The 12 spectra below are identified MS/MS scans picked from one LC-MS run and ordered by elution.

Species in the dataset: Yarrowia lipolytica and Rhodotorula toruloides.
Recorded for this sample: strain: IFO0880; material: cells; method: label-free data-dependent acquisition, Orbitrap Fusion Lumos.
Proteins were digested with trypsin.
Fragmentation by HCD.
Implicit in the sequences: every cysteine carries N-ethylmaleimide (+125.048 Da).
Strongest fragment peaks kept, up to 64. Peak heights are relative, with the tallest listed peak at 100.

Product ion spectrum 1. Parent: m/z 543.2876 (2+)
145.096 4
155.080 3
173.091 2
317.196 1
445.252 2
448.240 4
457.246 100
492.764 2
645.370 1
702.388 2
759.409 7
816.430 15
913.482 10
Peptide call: TAPGGGTVQAAR
Conf.: 99%
Runners-up: none close
Interpreted peaks:
a2	145.10
b2-H2O	155.08
b2	173.09
y3	317.20
y4	445.25
y10-H2O^2+	448.24
y10^2+	457.25
y11^2+	492.76
y6	645.37
y7	702.39
y8	759.41
y9	816.43
y10	913.48

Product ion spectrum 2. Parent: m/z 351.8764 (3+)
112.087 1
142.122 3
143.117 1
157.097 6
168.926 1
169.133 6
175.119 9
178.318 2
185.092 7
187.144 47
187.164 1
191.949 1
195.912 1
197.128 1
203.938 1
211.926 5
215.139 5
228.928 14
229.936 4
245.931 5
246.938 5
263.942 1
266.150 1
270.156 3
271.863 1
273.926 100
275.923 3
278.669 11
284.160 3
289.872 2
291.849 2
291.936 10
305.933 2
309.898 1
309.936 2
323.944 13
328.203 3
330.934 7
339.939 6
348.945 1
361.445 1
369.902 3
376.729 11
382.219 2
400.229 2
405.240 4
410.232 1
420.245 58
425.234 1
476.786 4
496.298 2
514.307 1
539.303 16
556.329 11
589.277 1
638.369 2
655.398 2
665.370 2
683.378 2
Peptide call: TISPVPQRR
Conf.: 99%
Runners-up: none close
Interpreted peaks:
imm. R-NH3	112.09
int SP-CO	157.10
y1	175.12
int SP	185.09
a2	187.14
b2-H2O	197.13
b2	215.14
y4-NH3^2+	270.16
y4^2+	278.67
b3-H2O	284.16
y5^2+	328.20
y6^2+	376.73
int PQR	382.22
y7^2+	420.25
y8^2+	476.79
y4-NH3	539.30
y4	556.33
y5-NH3	638.37
y5	655.40

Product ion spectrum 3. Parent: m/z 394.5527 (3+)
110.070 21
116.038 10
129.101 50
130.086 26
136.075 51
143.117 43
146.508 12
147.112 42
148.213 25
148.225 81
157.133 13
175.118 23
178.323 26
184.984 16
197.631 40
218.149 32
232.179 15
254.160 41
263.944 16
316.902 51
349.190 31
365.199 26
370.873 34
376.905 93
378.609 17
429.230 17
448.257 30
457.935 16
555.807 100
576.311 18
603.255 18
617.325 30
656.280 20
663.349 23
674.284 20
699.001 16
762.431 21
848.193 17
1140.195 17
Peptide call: APRPPSQVMAK
Conf.: 99%
Runners-up: none close
Interpreted peaks:
y1-H2O	129.10
y1-NH3	130.09
y1	147.11
y2	218.15
y3	349.19
y10^3+	370.87
y8^2+	429.23
y4	448.26
y10^2+	555.81
y5	576.31
y6	663.35

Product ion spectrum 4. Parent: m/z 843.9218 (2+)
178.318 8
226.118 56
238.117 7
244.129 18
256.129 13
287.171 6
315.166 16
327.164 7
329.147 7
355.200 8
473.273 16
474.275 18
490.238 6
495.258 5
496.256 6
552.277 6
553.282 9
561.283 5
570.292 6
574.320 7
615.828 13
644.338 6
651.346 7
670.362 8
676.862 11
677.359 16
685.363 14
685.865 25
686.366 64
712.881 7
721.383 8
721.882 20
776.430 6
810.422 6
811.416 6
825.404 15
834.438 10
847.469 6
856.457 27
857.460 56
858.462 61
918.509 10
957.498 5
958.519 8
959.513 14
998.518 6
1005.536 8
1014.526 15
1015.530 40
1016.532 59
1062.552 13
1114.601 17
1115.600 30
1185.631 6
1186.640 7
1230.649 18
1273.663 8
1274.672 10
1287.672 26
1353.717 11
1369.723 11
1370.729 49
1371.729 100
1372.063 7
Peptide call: AADAAGPAGSAAASSVAVSR
Conf.: 90%
Runners-up: none close
Interpreted peaks:
b4	329.15
y14^2+	615.83
y15^2+	644.34
y8	776.43
y9	847.47
y10	918.51
y11	1005.54
y12	1062.55
y14	1230.65
y15	1287.67

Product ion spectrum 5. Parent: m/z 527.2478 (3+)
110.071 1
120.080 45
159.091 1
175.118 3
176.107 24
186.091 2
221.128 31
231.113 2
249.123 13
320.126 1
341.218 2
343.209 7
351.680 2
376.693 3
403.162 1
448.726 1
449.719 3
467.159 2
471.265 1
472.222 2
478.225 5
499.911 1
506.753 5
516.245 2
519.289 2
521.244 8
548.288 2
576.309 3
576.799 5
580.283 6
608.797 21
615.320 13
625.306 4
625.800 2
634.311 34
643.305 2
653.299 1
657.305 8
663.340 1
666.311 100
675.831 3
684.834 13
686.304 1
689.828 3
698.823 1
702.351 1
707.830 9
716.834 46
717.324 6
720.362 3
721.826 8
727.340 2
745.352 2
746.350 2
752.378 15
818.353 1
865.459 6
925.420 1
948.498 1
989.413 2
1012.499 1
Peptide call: FTDGFM[Oxidation]LHSGQPAR
Conf.: 99%
Runners-up: none close
Interpreted peaks:
imm. H	110.07
imm. F	120.08
y1	175.12
a2	221.13
b2-H2O	231.11
b2	249.12
int DGF	320.13
y3	343.21
y7^2+	376.69
b4-H2O	403.16
int DGFM[Oxidation]	467.16
y4	471.27
y13^3+	478.23
y9^2+	506.75
precursor-H2O^3+	521.24
y10-CH4SO^2+	548.29
y11-CH4SO^2+	576.80
y10^2+	580.28
y11^2+	608.80
y6	615.32
y12-CH4SO^2+	634.31
y12-H2O^2+	657.31
y12^2+	666.31
y13-CH4SO^2+	684.83
y13-H2O^2+	707.83
y13^2+	716.83
y7	752.38
y8	865.46
y9-CH4SO	948.50
y9	1012.50

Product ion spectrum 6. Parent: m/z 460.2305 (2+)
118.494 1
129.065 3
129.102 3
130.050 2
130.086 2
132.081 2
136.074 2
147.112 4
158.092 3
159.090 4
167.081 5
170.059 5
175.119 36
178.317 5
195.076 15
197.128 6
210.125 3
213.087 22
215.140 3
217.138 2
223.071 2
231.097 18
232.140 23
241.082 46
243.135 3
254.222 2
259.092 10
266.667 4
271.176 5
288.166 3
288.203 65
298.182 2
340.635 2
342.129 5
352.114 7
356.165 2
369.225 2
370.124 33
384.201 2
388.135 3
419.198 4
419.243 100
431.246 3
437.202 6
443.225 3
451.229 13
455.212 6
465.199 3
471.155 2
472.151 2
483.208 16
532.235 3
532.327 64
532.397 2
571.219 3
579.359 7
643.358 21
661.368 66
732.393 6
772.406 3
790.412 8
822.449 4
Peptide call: EEELMLR
Conf.: 99%
Runners-up: none close
Interpreted peaks:
y1-NH3	158.09
y1	175.12
int EL-CO	215.14
a2	231.10
b2-H2O	241.08
int EL	243.14
b2	259.09
y4^2+	266.67
y2-NH3	271.18
y2	288.20
b3-H2O	370.12
b3	388.14
y3	419.24
precursor-H2O^2+	451.23
b4-H2O	483.21
y4	532.33
y5-H2O	643.36
y5	661.37
y6-H2O	772.41
y6	790.41

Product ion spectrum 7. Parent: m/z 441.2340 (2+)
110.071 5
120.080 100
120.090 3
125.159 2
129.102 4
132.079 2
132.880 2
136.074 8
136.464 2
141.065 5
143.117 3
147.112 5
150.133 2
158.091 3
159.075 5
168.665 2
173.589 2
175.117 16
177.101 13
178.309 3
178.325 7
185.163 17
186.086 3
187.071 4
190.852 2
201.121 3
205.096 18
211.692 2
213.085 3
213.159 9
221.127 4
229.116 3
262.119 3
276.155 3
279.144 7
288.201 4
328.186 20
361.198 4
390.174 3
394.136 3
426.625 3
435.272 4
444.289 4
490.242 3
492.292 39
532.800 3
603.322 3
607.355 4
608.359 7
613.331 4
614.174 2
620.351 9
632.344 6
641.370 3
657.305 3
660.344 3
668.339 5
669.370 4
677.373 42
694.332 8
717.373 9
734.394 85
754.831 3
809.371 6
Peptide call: FGGQGFIR
Conf.: 99%
Runners-up: none close
Interpreted peaks:
imm. F	120.08
y1-NH3	158.09
y1	175.12
a2	177.10
int GQ	186.09
b2	205.10
b3	262.12
y2	288.20
b4	390.17
y3	435.27
y4	492.29
y5-NH3	603.32
y5	620.35
y6-NH3	660.34
y6	677.37
y7-NH3	717.37
y7	734.39

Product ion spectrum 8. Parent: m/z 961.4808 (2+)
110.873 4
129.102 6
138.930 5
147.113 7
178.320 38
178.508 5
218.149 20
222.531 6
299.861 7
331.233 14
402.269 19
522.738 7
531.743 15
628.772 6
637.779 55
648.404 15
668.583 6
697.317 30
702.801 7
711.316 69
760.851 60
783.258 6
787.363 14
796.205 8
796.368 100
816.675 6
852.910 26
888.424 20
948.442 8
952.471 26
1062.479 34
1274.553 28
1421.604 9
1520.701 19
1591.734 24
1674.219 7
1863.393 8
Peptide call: RYSHTAMTNPDFVALAK
Conf.: 99%
Runners-up: none close
Interpreted peaks:
y1-H2O	129.10
y1	147.11
y2	218.15
y3	331.23
y4	402.27
b9-H2O^2+	522.74
b9^2+	531.74
b11-H2O^2+	628.77
b11^2+	637.78
y6	648.40
b12-NH3^2+	702.80
b12^2+	711.32
b13^2+	760.85
b14-H2O^2+	787.36
b14^2+	796.37
b15^2+	852.91
b16^2+	888.42
b8	948.44
precursor-H2O^2+	952.47
b9	1062.48
b11	1274.55
b12	1421.60
b13	1520.70
b14	1591.73

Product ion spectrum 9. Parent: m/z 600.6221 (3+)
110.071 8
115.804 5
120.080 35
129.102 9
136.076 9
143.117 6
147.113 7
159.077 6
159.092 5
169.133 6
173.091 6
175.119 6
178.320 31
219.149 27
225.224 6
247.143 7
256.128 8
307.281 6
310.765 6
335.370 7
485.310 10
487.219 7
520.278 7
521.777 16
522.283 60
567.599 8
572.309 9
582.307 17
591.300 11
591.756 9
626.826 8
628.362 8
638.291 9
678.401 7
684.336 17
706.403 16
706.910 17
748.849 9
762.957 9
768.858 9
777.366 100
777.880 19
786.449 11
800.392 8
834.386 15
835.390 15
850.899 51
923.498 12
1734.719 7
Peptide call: VFGEDAEEHGDIVLRN
Conf.: 99%
Runners-up: none close
Interpreted peaks:
imm. H	110.07
imm. F	120.08
a2	219.15
b2	247.14
y15^3+	567.60
y10^2+	591.30
y11^2+	626.83
y12^2+	684.34
y13^2+	748.85
y14-NH3^2+	768.86
y14^2+	777.37
y7	786.45
y15^2+	850.90
y8	923.50

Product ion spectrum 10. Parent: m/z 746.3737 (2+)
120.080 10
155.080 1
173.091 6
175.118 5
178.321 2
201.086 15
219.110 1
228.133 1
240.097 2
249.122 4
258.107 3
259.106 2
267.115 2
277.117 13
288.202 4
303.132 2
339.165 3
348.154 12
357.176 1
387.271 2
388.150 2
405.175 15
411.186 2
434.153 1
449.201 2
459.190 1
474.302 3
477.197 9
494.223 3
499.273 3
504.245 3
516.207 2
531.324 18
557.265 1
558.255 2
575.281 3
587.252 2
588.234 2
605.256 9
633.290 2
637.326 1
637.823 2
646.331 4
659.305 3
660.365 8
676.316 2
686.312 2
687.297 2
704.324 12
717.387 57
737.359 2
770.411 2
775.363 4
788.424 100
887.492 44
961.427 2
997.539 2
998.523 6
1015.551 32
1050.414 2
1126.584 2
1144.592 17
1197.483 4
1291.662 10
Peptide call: AEFEQVAGEGSVLR
Conf.: 99%
Runners-up: none close
Interpreted peaks:
imm. F	120.08
a2	173.09
y1	175.12
b2	201.09
int QV	228.13
int EQ-H2O	240.10
int EF-CO	249.12
int EQ	258.11
int EF-H2O	259.11
int EF	277.12
y2	288.20
int EQV-H2O	339.17
b3	348.15
int EQV	357.18
y3	387.27
int FEQ	405.18
a4	449.20
b4-H2O	459.19
y4	474.30
b4	477.20
y10-H2O^2+	499.27
int FEQV	504.25
y5	531.32
b5-NH3	588.23
b5	605.26
y12-H2O^2+	637.33
y12-NH3^2+	637.82
y12^2+	646.33
y6	660.37
b6-H2O	686.31
b6-NH3	687.30
b6	704.32
y7	717.39
y8-H2O	770.41
b7	775.36
y8	788.42
y9	887.49
b9	961.43
y10-H2O	997.54
y10-NH3	998.52
y10	1015.55
y11-H2O	1126.58
y11	1144.59
y12	1291.66

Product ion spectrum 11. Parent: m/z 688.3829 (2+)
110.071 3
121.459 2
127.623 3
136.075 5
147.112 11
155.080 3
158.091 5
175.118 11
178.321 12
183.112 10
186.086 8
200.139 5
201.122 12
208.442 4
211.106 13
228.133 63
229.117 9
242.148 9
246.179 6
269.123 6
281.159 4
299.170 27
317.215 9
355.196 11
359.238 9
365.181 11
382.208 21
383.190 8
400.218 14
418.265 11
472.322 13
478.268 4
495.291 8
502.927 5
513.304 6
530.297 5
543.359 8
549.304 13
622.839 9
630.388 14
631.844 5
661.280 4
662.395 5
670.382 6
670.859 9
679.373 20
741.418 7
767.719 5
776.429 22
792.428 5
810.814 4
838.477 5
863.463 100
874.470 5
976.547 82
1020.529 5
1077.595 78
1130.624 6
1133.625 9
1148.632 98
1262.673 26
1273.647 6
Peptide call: INATLSNLMTAVK
Conf.: 99%
Runners-up: none close
Interpreted peaks:
y1	147.11
int NA-CO	158.09
int LS-H2O	183.11
int NA	186.09
a2	200.14
int LS	201.12
b2-NH3	211.11
b2	228.13
y2	246.18
b3-H2O	281.16
b3	299.17
y3	317.22
b4-H2O	382.21
b4-NH3	383.19
b4	400.22
y4	418.27
b5-H2O	495.29
b5	513.30
y10-H2O^2+	530.30
y5	549.30
y12-H2O^2+	622.84
y12^2+	631.84
y6	662.40
precursor-H2O^2+	679.37
y7	776.43
y8	863.46
y9	976.55
y10	1077.60
y11-H2O	1130.62
y11	1148.63
y12	1262.67

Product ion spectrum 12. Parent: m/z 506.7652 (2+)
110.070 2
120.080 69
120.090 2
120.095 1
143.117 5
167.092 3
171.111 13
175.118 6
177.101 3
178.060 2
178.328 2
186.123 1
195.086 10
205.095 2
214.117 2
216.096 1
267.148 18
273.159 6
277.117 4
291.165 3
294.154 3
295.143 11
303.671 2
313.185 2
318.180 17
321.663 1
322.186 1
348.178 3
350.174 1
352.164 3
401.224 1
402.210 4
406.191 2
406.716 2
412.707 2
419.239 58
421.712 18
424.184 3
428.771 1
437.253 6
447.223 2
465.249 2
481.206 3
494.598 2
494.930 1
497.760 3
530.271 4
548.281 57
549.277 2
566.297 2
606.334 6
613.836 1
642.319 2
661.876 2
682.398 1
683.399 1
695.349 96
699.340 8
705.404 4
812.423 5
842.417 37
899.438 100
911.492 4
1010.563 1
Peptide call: LGFFEPFR
Conf.: 99%
Runners-up: none close
Interpreted peaks:
imm. F	120.08
a2	143.12
b2	171.11
y1	175.12
int GF-CO	177.10
int GF	205.10
int FF-CO	267.15
int FE	277.12
int FF	295.14
b3	318.18
y2	322.19
y5^2+	348.18
int GFF	352.16
y3-NH3	402.21
y6-H2O^2+	412.71
y3	419.24
y6^2+	421.71
int FFE	424.18
a4	437.25
b4	465.25
int GFFE	481.21
precursor-H2O^2+	497.76
y4-H2O	530.27
y4	548.28
y5	695.35
y6	842.42
y7	899.44